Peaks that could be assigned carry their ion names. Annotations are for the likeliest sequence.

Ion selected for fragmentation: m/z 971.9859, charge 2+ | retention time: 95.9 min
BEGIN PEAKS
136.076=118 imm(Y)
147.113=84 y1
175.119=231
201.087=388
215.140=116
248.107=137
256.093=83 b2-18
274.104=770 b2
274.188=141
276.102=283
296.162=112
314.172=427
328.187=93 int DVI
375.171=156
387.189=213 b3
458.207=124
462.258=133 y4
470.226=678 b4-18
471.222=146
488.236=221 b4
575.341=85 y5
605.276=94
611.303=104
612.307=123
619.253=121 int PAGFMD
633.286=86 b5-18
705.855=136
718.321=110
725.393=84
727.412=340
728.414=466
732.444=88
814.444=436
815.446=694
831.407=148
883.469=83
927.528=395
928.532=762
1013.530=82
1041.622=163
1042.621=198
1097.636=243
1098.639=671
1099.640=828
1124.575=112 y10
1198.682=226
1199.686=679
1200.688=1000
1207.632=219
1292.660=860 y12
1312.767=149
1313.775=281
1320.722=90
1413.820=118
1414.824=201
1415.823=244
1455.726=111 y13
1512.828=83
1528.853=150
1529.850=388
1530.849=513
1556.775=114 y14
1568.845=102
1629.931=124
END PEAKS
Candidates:
  [Carbamidomethyl]-TDITYPAGFMDVISIDK	60%
  TD[Carbamidomethyl]ITYPAGFMDVISIDK	15%
Observed mass: 1941.957 Da

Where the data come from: Source organism: Homo sapiens. Experimental condition: material: anti-Flag immunoprecipitate from whole-cell lysate; extract: Flag affinity pull-down, SDS-PAGE gel bands. The proteins underwent trypsin digestion. These are HCD spectra acquired on Q Exactive HF.